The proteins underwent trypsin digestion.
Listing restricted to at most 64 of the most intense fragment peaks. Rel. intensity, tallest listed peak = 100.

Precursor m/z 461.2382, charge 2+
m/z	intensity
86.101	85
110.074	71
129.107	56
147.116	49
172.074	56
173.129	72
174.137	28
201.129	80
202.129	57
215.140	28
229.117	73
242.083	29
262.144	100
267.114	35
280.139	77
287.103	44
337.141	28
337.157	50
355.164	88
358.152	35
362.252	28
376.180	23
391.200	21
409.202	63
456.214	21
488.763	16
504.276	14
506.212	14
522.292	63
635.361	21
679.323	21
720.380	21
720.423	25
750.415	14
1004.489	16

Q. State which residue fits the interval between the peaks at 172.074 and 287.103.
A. The residue mass of aspartate (D) is 115.027, which matches the gap of 115.029.

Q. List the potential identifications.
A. GNDILFDK (prob. 99%)

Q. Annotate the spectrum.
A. 147.12: y(1), 172.07: b(2), 262.14: y(2), 287.10: b(3), 391.20: y(3)-H2O, 750.42: y(6)

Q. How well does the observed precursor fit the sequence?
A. Against the calculated m/z of 461.2374, the error is +1.6 ppm.

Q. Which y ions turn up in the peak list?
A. y1, y2 and y6.

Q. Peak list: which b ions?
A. b2 and b3.